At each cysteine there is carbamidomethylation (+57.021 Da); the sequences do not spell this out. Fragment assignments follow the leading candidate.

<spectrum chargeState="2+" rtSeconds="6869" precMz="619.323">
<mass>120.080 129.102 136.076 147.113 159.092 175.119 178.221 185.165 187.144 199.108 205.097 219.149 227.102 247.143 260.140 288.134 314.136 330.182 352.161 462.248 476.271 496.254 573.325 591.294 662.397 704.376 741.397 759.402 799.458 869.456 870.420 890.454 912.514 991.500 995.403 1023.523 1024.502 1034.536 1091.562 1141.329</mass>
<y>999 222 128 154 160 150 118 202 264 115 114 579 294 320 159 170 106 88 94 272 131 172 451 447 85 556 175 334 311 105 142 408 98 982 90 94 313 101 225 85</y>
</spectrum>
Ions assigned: 175.119 is y1+ +R, 462.248 is y4+ +GVM, 591.294 is y5+ +E, 704.376 is y6+ +I, 890.454 is y7+ +W, 991.500 is y8+ +T, 496.254 is y8++, 247.143 is b2+ +FV, 330.182 is b3-H2O+, 219.149 is a2+, 260.140 is TW-CO internal, 288.134 is TW internal, 120.080 is immonium F, 159.092 is immonium W
Hits:
1. FVTWIEGVMR - high, 99%
Modifications: none; Molecular formula: C58H88N14O14S; Share of listed intensity explained: 55%; Bond coverage: 6 of 9; Observed mass: 1236.631 Da; Residues the ladder does not order: F1-V2, G7-M9

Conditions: Sample origin: Homo sapiens. Conditions of this sample: material: retinal pigment epithelium, organelle-enriched fraction; clinical group: no AMD (Minnesota Grading System stage 1). Proteolytic enzyme: trypsin. The measurements were made on Orbitrap Fusion Lumos.